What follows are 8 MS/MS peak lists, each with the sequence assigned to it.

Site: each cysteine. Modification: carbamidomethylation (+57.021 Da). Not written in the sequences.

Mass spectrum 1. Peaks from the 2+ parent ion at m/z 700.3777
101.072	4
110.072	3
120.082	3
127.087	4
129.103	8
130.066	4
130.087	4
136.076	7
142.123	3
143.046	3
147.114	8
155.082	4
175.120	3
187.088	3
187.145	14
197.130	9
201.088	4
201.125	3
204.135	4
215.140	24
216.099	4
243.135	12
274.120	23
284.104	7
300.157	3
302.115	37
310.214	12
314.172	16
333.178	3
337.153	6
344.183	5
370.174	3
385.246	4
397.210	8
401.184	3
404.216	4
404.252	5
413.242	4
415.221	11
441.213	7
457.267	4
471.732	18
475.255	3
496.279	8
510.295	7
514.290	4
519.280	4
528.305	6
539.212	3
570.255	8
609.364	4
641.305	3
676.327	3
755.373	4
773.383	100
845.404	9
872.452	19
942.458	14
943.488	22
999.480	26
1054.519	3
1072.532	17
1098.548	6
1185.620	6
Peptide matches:
  LTIEAVPSNAAEGK 0.99
Cleavages seen: 11 of 13 | Organism: Homo sapiens
Annotated peaks:
101.072	4	unassigned
110.072	3	unassigned
120.082	3	unassigned
127.087	4	unassigned
129.103	8	y1-H2O
130.066	4	unassigned
130.087	4	y1-NH3
136.076	7	unassigned
142.123	3	unassigned
143.046	3	unassigned
147.114	8	y1
155.082	4	unassigned
175.120	3	unassigned
187.088	3	unassigned
187.145	14	a2
197.130	9	b2-H2O
201.088	4	int(EA)
201.125	3	unassigned
204.135	4	y2
215.140	24	b2
216.099	4	unassigned
243.135	12	int(IE)
274.120	23	unassigned
284.104	7	unassigned
300.157	3	int(EAV)
302.115	37	unassigned
310.214	12	b3-H2O
314.172	16	int(IEA)
333.178	3	y3
337.153	6	unassigned
344.183	5	int(TIE)
370.174	3	int(PSNA)
385.246	4	unassigned
397.210	8	int(EAVP)
401.184	3	unassigned
404.216	4	y4
404.252	5	unassigned
413.242	4	int(IEAV)
415.221	11	int(TIEA)
441.213	7	int(PSNAA)
457.267	4	b4
471.732	18	unassigned
475.255	3	y5
496.279	8	unassigned
510.295	7	b5-H2O
514.290	4	unassigned
519.280	4	unassigned
528.305	6	b5
539.212	3	unassigned
570.255	8	int(PSNAAE)
609.364	4	b6-H2O
641.305	3	unassigned
676.327	3	y7
755.373	4	y8-H2O
773.383	100	y8
845.404	9	unassigned
872.452	19	y9
942.458	14	unassigned
943.488	22	y10
999.480	26	unassigned
1054.519	3	y11-H2O
1072.532	17	y11
1098.548	6	unassigned
1185.620	6	y12

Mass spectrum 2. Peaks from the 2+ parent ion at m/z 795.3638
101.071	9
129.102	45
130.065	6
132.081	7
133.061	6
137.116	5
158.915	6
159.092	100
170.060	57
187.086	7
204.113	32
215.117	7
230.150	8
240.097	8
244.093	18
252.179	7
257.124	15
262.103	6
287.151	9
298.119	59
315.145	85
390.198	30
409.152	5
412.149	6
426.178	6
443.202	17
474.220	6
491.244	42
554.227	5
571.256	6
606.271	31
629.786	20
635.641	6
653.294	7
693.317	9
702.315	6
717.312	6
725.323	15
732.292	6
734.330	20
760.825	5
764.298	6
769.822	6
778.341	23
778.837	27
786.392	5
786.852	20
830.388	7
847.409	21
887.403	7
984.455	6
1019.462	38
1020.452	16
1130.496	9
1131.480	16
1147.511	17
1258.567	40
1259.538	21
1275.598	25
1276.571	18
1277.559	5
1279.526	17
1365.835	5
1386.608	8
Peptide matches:
  WQQQGDLQDTKEN 0.99
Cleavages seen: 11 of 12 | Organism: Homo sapiens
Annotated peaks:
101.071	9	Q immonium
129.102	45	unassigned
130.065	6	unassigned
132.081	7	unassigned
133.061	6	y1
137.116	5	unassigned
158.915	6	unassigned
159.092	100	W immonium
170.060	57	unassigned
187.086	7	unassigned
204.113	32	unassigned
215.117	7	unassigned
230.150	8	int(TK)
240.097	8	unassigned
244.093	18	y2-H2O
252.179	7	unassigned
257.124	15	int(QQ)
262.103	6	y2
287.151	9	a2
298.119	59	b2-NH3
315.145	85	b2
390.198	30	y3
409.152	5	unassigned
412.149	6	unassigned
426.178	6	b3-NH3
443.202	17	b3
474.220	6	y4-NH3
491.244	42	y4
554.227	5	unassigned
571.256	6	b4
606.271	31	y5
629.786	20	y11-NH3^2
635.641	6	unassigned
653.294	7	unassigned
693.317	9	y12-H2O^2
702.315	6	y12^2
717.312	6	y6-NH3
725.323	15	unassigned
732.292	6	unassigned
734.330	20	y6
760.825	5	unassigned
764.298	6	unassigned
769.822	6	unassigned
778.341	23	unassigned
778.837	27	unassigned
786.392	5	unassigned
786.852	20	parent-NH3^2
830.388	7	y7-NH3
847.409	21	y7
887.403	7	unassigned
984.455	6	b8
1019.462	38	y9
1020.452	16	unassigned
1130.496	9	y10-NH3
1131.480	16	unassigned
1147.511	17	y10
1258.567	40	y11-NH3
1259.538	21	unassigned
1275.598	25	unassigned
1276.571	18	unassigned
1277.559	5	unassigned
1279.526	17	unassigned
1365.835	5	unassigned
1386.608	8	y12-NH3

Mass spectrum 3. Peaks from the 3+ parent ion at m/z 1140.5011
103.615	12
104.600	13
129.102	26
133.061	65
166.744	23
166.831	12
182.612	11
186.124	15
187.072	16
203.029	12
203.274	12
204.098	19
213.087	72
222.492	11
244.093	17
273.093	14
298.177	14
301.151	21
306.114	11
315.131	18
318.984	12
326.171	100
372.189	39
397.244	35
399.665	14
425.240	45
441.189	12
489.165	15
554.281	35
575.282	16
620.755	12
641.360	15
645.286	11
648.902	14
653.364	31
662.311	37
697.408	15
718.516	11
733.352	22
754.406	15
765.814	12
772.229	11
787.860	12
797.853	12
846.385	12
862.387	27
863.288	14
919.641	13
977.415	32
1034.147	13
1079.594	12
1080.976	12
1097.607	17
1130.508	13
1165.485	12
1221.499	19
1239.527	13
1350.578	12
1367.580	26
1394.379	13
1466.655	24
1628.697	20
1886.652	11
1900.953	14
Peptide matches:
  DGKAPLATGEDDDDEVPDLVENFDEASKNEAN 0.90
Cleavages seen: 14 of 31 | Organism: Homo sapiens
Annotated peaks:
103.615	12	unassigned
104.600	13	unassigned
129.102	26	unassigned
133.061	65	y1
166.744	23	unassigned
166.831	12	unassigned
182.612	11	unassigned
186.124	15	unassigned
187.072	16	y2-NH3
203.029	12	unassigned
203.274	12	unassigned
204.098	19	y2
213.087	72	unassigned
222.492	11	unassigned
244.093	17	unassigned
273.093	14	unassigned
298.177	14	unassigned
301.151	21	b3
306.114	11	unassigned
315.131	18	y3-H2O
318.984	12	unassigned
326.171	100	int(EVP)
372.189	39	b4
397.244	35	unassigned
399.665	14	unassigned
425.240	45	int(VPDL)
441.189	12	unassigned
489.165	15	unassigned
554.281	35	int(PDLVE)
575.282	16	y5
620.755	12	unassigned
641.360	15	unassigned
645.286	11	y6-NH3
648.902	14	unassigned
653.364	31	b7
662.311	37	y6
697.408	15	unassigned
718.516	11	unassigned
733.352	22	y7
754.406	15	b8
765.814	12	unassigned
772.229	11	unassigned
787.860	12	unassigned
797.853	12	unassigned
846.385	12	unassigned
862.387	27	y8
863.288	14	unassigned
919.641	13	unassigned
977.415	32	y9
1034.147	13	unassigned
1079.594	12	unassigned
1080.976	12	unassigned
1097.607	17	unassigned
1130.508	13	unassigned
1165.485	12	unassigned
1221.499	19	y11-NH3
1239.527	13	unassigned
1350.578	12	unassigned
1367.580	26	y12
1394.379	13	unassigned
1466.655	24	y13
1628.697	20	b16
1886.652	11	unassigned
1900.953	14	unassigned

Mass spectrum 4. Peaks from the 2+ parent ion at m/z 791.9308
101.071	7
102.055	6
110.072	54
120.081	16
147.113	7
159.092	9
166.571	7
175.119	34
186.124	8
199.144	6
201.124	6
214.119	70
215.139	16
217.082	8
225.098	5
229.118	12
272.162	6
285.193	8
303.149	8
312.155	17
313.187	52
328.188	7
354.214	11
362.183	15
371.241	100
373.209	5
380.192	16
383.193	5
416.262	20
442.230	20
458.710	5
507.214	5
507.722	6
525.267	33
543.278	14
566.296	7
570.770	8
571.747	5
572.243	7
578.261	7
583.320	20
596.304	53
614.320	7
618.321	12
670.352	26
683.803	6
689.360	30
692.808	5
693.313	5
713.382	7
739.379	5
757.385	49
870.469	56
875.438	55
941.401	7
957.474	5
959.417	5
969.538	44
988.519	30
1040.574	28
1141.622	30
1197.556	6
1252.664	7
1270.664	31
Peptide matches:
  (+43.01)-AVVETAVISSPDPVR 0.99
Cleavages seen: 11 of 14
Annotated peaks:
101.071	7	unassigned
102.055	6	E immonium
110.072	54	unassigned
120.081	16	unassigned
147.113	7	unassigned
159.092	9	unassigned
166.571	7	unassigned
175.119	34	y1
186.124	8	a2
199.144	6	int(VV)
201.124	6	int(IS)
214.119	70	b2
215.139	16	unassigned
217.082	8	unassigned
225.098	5	unassigned
229.118	12	int(VE)
272.162	6	int(TAV)
285.193	8	a3
303.149	8	unassigned
312.155	17	int(DPV)
313.187	52	b3
328.188	7	int(VVE)
354.214	11	y3-NH3
362.183	15	unassigned
371.241	100	y3
373.209	5	unassigned
380.192	16	unassigned
383.193	5	unassigned
416.262	20	unassigned
442.230	20	b4
458.710	5	unassigned
507.214	5	unassigned
507.722	6	unassigned
525.267	33	b5-H2O
543.278	14	b5
566.296	7	y5-NH3
570.770	8	unassigned
571.747	5	unassigned
572.243	7	unassigned
578.261	7	unassigned
583.320	20	y5
596.304	53	b6-H2O
614.320	7	b6
618.321	12	unassigned
670.352	26	y6
683.803	6	unassigned
689.360	30	unassigned
692.808	5	unassigned
693.313	5	unassigned
713.382	7	b7
739.379	5	y7-H2O
757.385	49	y7
870.469	56	y8
875.438	55	unassigned
941.401	7	unassigned
957.474	5	unassigned
959.417	5	unassigned
969.538	44	y9
988.519	30	unassigned
1040.574	28	y10
1141.622	30	y11
1197.556	6	unassigned
1252.664	7	y12-H2O
1270.664	31	y12

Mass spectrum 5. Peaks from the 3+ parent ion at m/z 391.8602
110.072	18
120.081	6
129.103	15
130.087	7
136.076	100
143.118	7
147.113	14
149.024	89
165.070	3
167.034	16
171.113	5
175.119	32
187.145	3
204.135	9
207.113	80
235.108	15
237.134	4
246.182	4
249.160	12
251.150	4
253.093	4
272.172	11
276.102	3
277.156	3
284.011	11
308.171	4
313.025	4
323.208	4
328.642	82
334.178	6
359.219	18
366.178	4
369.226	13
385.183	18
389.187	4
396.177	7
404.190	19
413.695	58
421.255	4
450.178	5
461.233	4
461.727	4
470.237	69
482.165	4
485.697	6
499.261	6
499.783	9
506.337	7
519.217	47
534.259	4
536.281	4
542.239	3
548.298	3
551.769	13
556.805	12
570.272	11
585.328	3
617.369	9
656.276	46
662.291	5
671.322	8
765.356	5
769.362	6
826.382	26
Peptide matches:
  AYLGLHDNDR 0.99
Cleavages seen: 8 of 9
Annotated peaks:
110.072	18	H immonium
120.081	6	unassigned
129.103	15	unassigned
130.087	7	unassigned
136.076	100	Y immonium
143.118	7	int(LG-CO)
147.113	14	unassigned
149.024	89	unassigned
165.070	3	unassigned
167.034	16	unassigned
171.113	5	int(LG)
175.119	32	y1
187.145	3	unassigned
204.135	9	unassigned
207.113	80	a2
235.108	15	b2
237.134	4	unassigned
246.182	4	unassigned
249.160	12	int(YL-CO)
251.150	4	int(LH)
253.093	4	int(HD)
272.172	11	unassigned
276.102	3	unassigned
277.156	3	int(YL)
284.011	11	unassigned
308.171	4	int(GLH)
313.025	4	unassigned
323.208	4	unassigned
328.642	82	y5^2
334.178	6	int(YLG)
359.219	18	unassigned
366.178	4	int(LHD)
369.226	13	unassigned
385.183	18	y6^2
389.187	4	unassigned
396.177	7	unassigned
404.190	19	y3
413.695	58	y7^2
421.255	4	int(LGLH)
450.178	5	unassigned
461.233	4	y8-H2O^2
461.727	4	y8-NH3^2
470.237	69	y8^2
482.165	4	int(HDND)
485.697	6	unassigned
499.261	6	unassigned
499.783	9	unassigned
506.337	7	unassigned
519.217	47	y4
534.259	4	unassigned
536.281	4	unassigned
542.239	3	unassigned
548.298	3	unassigned
551.769	13	y9^2
556.805	12	unassigned
570.272	11	unassigned
585.328	3	unassigned
617.369	9	unassigned
656.276	46	y5
662.291	5	unassigned
671.322	8	unassigned
765.356	5	unassigned
769.362	6	y6
826.382	26	y7

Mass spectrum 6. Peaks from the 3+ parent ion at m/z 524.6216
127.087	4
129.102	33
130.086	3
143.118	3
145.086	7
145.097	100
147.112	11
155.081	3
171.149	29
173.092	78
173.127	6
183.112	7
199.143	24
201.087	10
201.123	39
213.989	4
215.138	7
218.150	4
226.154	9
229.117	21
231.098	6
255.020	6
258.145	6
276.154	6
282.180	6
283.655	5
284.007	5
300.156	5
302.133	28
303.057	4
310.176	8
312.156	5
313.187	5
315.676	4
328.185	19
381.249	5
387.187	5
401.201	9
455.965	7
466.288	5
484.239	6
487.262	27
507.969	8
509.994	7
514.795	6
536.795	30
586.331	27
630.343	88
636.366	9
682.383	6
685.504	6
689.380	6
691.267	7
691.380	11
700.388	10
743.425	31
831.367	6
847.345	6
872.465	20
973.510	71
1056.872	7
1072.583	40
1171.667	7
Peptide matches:
  TAEVVVTEIPKEEK 0.99
Cleavages seen: 10 of 13 | Organism: Homo sapiens
Annotated peaks:
127.087	4	unassigned
129.102	33	y1-H2O
130.086	3	y1-NH3
143.118	3	unassigned
145.086	7	unassigned
145.097	100	a2
147.112	11	y1
155.081	3	b2-H2O
171.149	29	int(VV-CO)
173.092	78	b2
173.127	6	int(VT-CO)
183.112	7	int(VT-H2O)
199.143	24	int(VV)
201.087	10	int(AE)
201.123	39	int(VT)
213.989	4	unassigned
215.138	7	unassigned
218.150	4	unassigned
226.154	9	int(PK)
229.117	21	int(EV)
231.098	6	int(TE)
255.020	6	unassigned
258.145	6	y2-H2O
276.154	6	y2
282.180	6	unassigned
283.655	5	unassigned
284.007	5	unassigned
300.156	5	int(AEV)
302.133	28	b3
303.057	4	unassigned
310.176	8	int(EVV-H2O)
312.156	5	unassigned
313.187	5	unassigned
315.676	4	y5^2
328.185	19	int(EVV)
381.249	5	unassigned
387.187	5	y3-H2O
401.201	9	b4
455.965	7	unassigned
466.288	5	unassigned
484.239	6	int(PKEE)
487.262	27	y8^2
507.969	8	unassigned
509.994	7	unassigned
514.795	6	unassigned
536.795	30	y9^2
586.331	27	y10^2
630.343	88	y5
636.366	9	unassigned
682.383	6	unassigned
685.504	6	unassigned
689.380	6	unassigned
691.267	7	unassigned
691.380	11	y12-H2O^2
700.388	10	b7
743.425	31	y6
831.367	6	unassigned
847.345	6	unassigned
872.465	20	y7
973.510	71	y8
1056.872	7	unassigned
1072.583	40	y9
1171.667	7	unassigned

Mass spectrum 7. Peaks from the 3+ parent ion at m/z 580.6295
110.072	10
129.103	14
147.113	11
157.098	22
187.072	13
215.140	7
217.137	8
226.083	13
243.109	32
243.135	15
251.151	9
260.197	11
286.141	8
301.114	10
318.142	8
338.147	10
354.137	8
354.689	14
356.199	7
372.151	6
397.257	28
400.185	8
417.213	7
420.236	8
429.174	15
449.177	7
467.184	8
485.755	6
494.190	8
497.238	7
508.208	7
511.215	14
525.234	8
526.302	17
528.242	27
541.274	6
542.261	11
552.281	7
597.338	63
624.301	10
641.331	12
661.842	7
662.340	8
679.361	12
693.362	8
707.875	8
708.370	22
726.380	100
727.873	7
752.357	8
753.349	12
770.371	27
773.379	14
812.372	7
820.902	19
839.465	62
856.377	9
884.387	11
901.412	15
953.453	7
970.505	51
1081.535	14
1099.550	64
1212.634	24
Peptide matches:
  VGENQIEMLEAEHLK 0.99
Cleavages seen: 14 of 14 | Organism: Homo sapiens
Annotated peaks:
110.072	10	H immonium
129.103	14	a2
147.113	11	y1
157.098	22	b2
187.072	13	int(GE)
215.140	7	int(IE-CO)
217.137	8	unassigned
226.083	13	unassigned
243.109	32	int(NQ)
243.135	15	int(IE)
251.151	9	int(HL)
260.197	11	y2
286.141	8	b3
301.114	10	int(GEN)
318.142	8	unassigned
338.147	10	int(AEH)
354.137	8	unassigned
354.689	14	y6-H2O^2
356.199	7	unassigned
372.151	6	int(ENQ)
397.257	28	y3
400.185	8	b4
417.213	7	unassigned
420.236	8	y7^2
429.174	15	int(GENQ)
449.177	7	unassigned
467.184	8	unassigned
485.755	6	y8^2
494.190	8	unassigned
497.238	7	unassigned
508.208	7	unassigned
511.215	14	b5-NH3
525.234	8	unassigned
526.302	17	y4
528.242	27	b5
541.274	6	y9-H2O^2
542.261	11	unassigned
552.281	7	unassigned
597.338	63	y5
624.301	10	b6-NH3
641.331	12	b6
661.842	7	y11-H2O^2
662.340	8	y11-NH3^2
679.361	12	unassigned
693.362	8	unassigned
707.875	8	unassigned
708.370	22	y6-H2O
726.380	100	y6
727.873	7	y12^2
752.357	8	b7-H2O
753.349	12	b7-NH3
770.371	27	b7
773.379	14	unassigned
812.372	7	unassigned
820.902	19	y14^2
839.465	62	y7
856.377	9	unassigned
884.387	11	b8-NH3
901.412	15	b8
953.453	7	unassigned
970.505	51	y8
1081.535	14	y9-H2O
1099.550	64	y9
1212.634	24	y10

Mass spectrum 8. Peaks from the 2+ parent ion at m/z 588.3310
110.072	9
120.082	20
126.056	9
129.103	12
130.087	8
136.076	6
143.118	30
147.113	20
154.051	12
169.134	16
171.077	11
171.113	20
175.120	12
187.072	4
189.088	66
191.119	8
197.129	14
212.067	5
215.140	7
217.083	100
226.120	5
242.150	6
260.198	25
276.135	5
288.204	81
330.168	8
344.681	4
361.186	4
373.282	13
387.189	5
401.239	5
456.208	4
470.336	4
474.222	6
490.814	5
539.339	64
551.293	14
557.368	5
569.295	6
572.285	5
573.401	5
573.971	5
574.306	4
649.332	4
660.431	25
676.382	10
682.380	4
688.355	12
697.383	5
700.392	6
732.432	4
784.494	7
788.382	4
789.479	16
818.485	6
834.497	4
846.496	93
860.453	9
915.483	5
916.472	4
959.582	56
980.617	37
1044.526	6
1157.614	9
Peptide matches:
  SELGESSLILK 0.99
Cleavages seen: 8 of 10 | Organism: Homo sapiens
Annotated peaks:
110.072	9	unassigned
120.082	20	unassigned
126.056	9	unassigned
129.103	12	y1-H2O
130.087	8	y1-NH3
136.076	6	unassigned
143.118	30	int(LG-CO)
147.113	20	y1
154.051	12	unassigned
169.134	16	unassigned
171.077	11	unassigned
171.113	20	int(LG)
175.120	12	unassigned
187.072	4	int(GE)
189.088	66	a2
191.119	8	unassigned
197.129	14	unassigned
212.067	5	unassigned
215.140	7	unassigned
217.083	100	b2
226.120	5	unassigned
242.150	6	unassigned
260.198	25	y2
276.135	5	unassigned
288.204	81	unassigned
330.168	8	b3
344.681	4	unassigned
361.186	4	unassigned
373.282	13	y3
387.189	5	b4
401.239	5	int(SSLI)
456.208	4	unassigned
470.336	4	unassigned
474.222	6	unassigned
490.814	5	unassigned
539.339	64	unassigned
551.293	14	unassigned
557.368	5	unassigned
569.295	6	unassigned
572.285	5	unassigned
573.401	5	y5
573.971	5	unassigned
574.306	4	unassigned
649.332	4	unassigned
660.431	25	y6
676.382	10	unassigned
682.380	4	unassigned
688.355	12	unassigned
697.383	5	unassigned
700.392	6	unassigned
732.432	4	unassigned
784.494	7	unassigned
788.382	4	unassigned
789.479	16	y7
818.485	6	unassigned
834.497	4	unassigned
846.496	93	y8
860.453	9	unassigned
915.483	5	unassigned
916.472	4	b9
959.582	56	y9
980.617	37	unassigned
1044.526	6	unassigned
1157.614	9	unassigned

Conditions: Organism of origin: Homo sapiens. The data were collected using HCD fragmentation.